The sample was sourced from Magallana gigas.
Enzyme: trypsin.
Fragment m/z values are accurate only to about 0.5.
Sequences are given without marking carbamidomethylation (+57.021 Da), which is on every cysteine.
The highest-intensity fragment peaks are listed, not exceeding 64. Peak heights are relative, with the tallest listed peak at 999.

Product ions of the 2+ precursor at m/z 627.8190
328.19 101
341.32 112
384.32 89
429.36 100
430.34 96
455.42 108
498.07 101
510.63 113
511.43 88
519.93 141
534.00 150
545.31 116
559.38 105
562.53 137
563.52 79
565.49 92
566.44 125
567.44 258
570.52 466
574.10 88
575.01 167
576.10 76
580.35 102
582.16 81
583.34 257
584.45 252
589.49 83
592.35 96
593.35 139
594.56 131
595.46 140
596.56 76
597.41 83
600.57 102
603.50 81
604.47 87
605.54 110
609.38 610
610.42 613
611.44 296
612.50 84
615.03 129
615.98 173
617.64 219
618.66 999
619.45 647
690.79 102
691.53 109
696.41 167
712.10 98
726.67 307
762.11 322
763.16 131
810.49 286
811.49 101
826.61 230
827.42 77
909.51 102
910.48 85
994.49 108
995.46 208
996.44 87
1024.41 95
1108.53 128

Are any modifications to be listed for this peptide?
The answer is no.

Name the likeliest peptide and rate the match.
DTEVNHEAVIK
How sure: 99%

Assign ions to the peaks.
328.19 -> b3-H2O; 341.32 -> y3-H2O; 455.42 -> y8^2; 519.93 -> y9^2; 559.38 -> y5 or b5; 570.52 -> y10^2; 618.66 -> prec-H2O^2; 696.41 -> y6 or b6; 810.49 -> y7; 811.49 -> y7 iso1; 909.51 -> y8; 995.46 -> b9; 996.44 -> b9 iso1; 1108.53 -> b10

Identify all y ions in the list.
y7, y8, y9 and y10.

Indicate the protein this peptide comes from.
Eukaryotic translation initiation factor 3 subunit C (CGI_10010150, K1P5V7), residues 297 to 307; the same sequence is also encoded elsewhere (other genes: 5).